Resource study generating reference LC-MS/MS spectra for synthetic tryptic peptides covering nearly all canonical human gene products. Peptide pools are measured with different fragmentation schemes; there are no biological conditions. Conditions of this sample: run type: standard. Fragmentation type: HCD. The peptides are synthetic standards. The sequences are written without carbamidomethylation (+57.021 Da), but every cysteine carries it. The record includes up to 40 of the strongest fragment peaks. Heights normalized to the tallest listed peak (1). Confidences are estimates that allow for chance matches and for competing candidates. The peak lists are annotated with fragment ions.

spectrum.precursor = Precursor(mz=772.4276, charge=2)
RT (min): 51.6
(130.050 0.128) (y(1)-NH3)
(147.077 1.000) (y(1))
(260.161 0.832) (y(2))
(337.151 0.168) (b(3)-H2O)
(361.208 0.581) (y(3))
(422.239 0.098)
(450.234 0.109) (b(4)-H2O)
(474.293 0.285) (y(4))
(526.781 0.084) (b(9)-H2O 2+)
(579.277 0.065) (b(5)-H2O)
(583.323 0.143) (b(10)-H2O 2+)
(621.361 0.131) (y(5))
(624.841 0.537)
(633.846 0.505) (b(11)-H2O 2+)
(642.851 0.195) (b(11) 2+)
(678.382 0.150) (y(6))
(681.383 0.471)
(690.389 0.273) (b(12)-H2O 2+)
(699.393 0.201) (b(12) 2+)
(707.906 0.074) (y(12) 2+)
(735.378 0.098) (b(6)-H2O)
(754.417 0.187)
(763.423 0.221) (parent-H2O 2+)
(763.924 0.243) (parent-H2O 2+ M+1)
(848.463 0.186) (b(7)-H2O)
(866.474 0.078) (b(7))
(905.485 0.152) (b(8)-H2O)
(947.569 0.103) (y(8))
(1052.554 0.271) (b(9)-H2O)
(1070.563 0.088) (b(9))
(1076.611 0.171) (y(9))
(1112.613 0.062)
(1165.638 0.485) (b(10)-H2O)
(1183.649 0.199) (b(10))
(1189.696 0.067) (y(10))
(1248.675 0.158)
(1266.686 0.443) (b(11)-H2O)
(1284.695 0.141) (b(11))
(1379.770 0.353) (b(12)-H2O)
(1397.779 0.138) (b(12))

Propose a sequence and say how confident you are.
* EPQIERLGFLTLQ, high

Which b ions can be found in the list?
b7, b9, b10, b11 and b12.